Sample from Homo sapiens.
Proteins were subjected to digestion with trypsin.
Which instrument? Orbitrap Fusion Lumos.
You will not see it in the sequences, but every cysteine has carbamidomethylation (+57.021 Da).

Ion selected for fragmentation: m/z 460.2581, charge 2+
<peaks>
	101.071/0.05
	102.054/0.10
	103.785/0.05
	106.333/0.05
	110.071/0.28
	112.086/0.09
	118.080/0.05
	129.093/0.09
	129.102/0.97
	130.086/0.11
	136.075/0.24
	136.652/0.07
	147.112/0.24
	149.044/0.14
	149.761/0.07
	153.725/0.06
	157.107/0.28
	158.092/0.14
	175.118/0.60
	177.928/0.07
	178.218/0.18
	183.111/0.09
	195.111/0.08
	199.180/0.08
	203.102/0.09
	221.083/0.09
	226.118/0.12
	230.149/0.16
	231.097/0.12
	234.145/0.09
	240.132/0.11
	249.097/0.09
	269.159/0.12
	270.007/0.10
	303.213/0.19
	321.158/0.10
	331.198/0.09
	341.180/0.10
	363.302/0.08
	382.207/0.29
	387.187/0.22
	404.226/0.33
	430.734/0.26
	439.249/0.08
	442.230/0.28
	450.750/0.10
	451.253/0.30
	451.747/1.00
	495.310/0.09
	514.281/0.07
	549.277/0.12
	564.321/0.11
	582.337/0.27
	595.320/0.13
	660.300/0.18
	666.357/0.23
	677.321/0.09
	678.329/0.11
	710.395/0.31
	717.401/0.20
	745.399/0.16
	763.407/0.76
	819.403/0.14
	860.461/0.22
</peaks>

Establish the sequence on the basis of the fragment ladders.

The uncharged mass of the precursor at m/z 460.2581 (2+) is 918.502 Da.

y ladder from the C-terminus, baseline water + proton = 19.018:
y1 175.118: +156.100 = R
y? 595.320: +420.202 = residues not identified by this step
y? 666.357: +71.037 = A
y? 763.407: +97.050 = P
Spacing between the final y ion and MH+: 156.10 = R

We read the b series from the N-terminus, starting from a proton (1.007):
b? 495.310: +494.303 = residues not identified by this step
b? 582.337: +87.027 = S
b? 745.399: +163.062 = Y
Step from the last b ion to MH+ less water: 156.10 = R

Joining the ladders at b 495.310 and y 595.320: 170.11 = a gap that may be A + V, or G + L/I (this step gives no order)

These singly charged ions give only part of the sequence: RPA[170.11 Da]SYR.

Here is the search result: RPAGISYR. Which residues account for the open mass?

The gap of 170.11 is GI, calculated 170.106.
Total: 918.504 Da calculated, 918.502 Da from the precursor.

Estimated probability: 99%
Fragment assignments: y1 175.118 | y5 595.320 | y6 666.357 | y7 763.407 | y7^2 382.207 | b5 495.310 | b6 582.337 | b7 745.399 | y1-H2O 157.107 | y1-NH3 158.092 | y2-NH3 321.158 | b6-H2O 564.321 | a7 717.401 | precursor-H2O^2 451.253 | precursor-NH3^2 451.747 | internal PAG 226.118 | imm(R-NH3) 112.086 | imm(Y) 136.075